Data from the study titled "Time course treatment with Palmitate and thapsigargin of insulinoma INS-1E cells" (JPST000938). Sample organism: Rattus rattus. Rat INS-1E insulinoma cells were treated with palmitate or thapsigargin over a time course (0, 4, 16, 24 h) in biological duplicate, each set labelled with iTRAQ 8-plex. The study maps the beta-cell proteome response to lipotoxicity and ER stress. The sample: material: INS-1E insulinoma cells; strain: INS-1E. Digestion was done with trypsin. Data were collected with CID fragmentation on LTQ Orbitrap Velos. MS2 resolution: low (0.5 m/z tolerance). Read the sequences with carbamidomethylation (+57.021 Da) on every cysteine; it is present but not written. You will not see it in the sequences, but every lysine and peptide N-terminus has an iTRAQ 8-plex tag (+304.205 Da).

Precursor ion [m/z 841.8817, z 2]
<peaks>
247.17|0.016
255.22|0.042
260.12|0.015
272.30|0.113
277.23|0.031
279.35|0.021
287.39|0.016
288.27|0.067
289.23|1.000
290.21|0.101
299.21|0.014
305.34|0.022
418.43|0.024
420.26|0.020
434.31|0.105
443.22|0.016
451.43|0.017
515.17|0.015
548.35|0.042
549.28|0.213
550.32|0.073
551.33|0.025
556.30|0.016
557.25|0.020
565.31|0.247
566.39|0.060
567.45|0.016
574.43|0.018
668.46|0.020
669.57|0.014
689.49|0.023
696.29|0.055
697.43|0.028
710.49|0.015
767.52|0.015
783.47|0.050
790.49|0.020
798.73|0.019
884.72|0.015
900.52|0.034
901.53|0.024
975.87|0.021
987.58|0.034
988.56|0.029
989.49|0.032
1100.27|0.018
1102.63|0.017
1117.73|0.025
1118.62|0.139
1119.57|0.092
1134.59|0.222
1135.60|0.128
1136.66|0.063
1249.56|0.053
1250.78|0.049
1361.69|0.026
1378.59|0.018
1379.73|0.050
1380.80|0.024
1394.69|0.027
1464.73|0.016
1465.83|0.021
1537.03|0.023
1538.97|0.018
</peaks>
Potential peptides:
1) EDFSGYDFENR	almost certain
Modified residues: only the fixed ones
Molecular formula: C67[13C]7H103N18[15N]O26
Mass error: -2.3 ppm
Matched intensity: 72%
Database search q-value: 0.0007
Observed mass: 1681.749 Da
Order not fixed by the main ion series: G5-D7, N10-R11
Ion assignments:
<peaks>
247.17|0.016 n/a
255.22|0.042 n/a
260.12|0.015 n/a
272.30|0.113 y2-NH3
277.23|0.031 n/a
279.35|0.021 n/a
287.39|0.016 n/a
288.27|0.067 n/a
289.23|1.000 y2
290.21|0.101 n/a
299.21|0.014 n/a
305.34|0.022 n/a
418.43|0.024 y3
420.26|0.020 n/a
434.31|0.105 b1
443.22|0.016 n/a
451.43|0.017 n/a
515.17|0.015 n/a
548.35|0.042 y4-NH3
549.28|0.213 b2
550.32|0.073 b2 13C
551.33|0.025 n/a
556.30|0.016 n/a
557.25|0.020 n/a
565.31|0.247 y4
566.39|0.060 y4 13C
567.45|0.016 n/a
574.43|0.018 n/a
668.46|0.020 a3
669.57|0.014 n/a
689.49|0.023 n/a
696.29|0.055 b3
697.43|0.028 b3 13C
710.49|0.015 n/a
767.52|0.015 n/a
783.47|0.050 b4
790.49|0.020 n/a
798.73|0.019 n/a
884.72|0.015 n/a
900.52|0.034 y7
901.53|0.024 y7 13C
975.87|0.021 n/a
987.58|0.034 y8
988.56|0.029 n/a
989.49|0.032 n/a
1100.27|0.018 n/a
1102.63|0.017 n/a
1117.73|0.025 n/a
1118.62|0.139 b7
1119.57|0.092 b7 13C
1134.59|0.222 y9
1135.60|0.128 y9 13C
1136.66|0.063 n/a
1249.56|0.053 y10
1250.78|0.049 n/a
1361.69|0.026 n/a
1378.59|0.018 n/a
1379.73|0.050 n/a
1380.80|0.024 n/a
1394.69|0.027 b9
1464.73|0.016 n/a
1465.83|0.021 n/a
1537.03|0.023 n/a
1538.97|0.018 n/a
</peaks>